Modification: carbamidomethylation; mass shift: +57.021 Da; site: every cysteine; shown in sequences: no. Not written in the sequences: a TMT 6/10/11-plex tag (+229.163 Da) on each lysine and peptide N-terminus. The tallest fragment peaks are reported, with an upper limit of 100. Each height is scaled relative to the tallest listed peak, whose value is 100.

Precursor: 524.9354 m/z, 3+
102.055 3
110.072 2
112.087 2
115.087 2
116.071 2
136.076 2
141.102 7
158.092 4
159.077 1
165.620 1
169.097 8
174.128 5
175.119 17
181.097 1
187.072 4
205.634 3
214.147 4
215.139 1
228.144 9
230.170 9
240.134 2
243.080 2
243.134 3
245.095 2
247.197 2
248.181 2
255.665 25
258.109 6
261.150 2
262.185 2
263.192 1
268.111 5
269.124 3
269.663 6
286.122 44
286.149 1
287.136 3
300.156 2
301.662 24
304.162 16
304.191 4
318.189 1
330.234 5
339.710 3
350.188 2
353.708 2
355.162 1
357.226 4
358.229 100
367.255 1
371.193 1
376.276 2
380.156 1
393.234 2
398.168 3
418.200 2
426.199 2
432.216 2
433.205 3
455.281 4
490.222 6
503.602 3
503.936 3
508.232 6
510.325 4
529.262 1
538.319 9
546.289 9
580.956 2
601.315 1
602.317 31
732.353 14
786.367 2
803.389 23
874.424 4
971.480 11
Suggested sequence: QPM(+15.99)PAAGELEER
Posterior probability: 90%
Competing matches: none in contention
Elemental formula: C63[13C]4H110N17[15N]O23S
Intensity explained: 61%
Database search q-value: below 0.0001
From protein: Formin-like protein 1 (Fmnl1, Q9JL26)
Protein positions: 27-38
Taxon: Mus musculus
Neutral mass: 1571.784 Da
Stretches of unproven order: G7-E8
Annotated peaks: 102.055 (immonium E), 112.087 (immonium R-NH3), 141.102 (internal-PA-CO), 158.092 (y_1-NH3), 159.077 (internal-GE-CO), 169.097 (internal-PA), 175.119 (y_1), 187.072 (internal-GE), 215.139 (internal-EL-CO), 230.170 (whole tag), 240.134 (internal-PAA), 243.134 (internal-EL), 245.095 (internal-PM(+15.99)), 258.109 (internal-AGE), 286.149 (y_2-H2O), 287.136 (y_2-NH3), 300.156 (internal-GEL), 304.162 (y_2), 330.234 (a_1), 358.229 (b_1), 371.193 (internal-AGEL), 426.199 (internal-PAAGE), 433.205 (y_3), 455.281 (b_2), 503.602 (parent-CH4SO 3+), 503.936 (parent-CH4SO 3+ 13C), 529.262 (y_4-NH3), 538.319 (b_3-CH4SO), 546.289 (y_4), 602.317 (b_3), 732.353 (y_6), 786.367 (y_7-NH3), 803.389 (y_7), 874.424 (y_8), 971.480 (y_9)

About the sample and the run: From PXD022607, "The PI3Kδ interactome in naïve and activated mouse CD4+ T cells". Material from Mus musculus was analysed. The sample: material: CD4+ T cell blasts; extract: streptavidin affinity purification; mixed: p110δ-AviTag vs control pull-down, unstimulated vs TCR-stimulated. The digestion used trypsin. Spectra from Q Exactive Plus, fragmentation method HCD.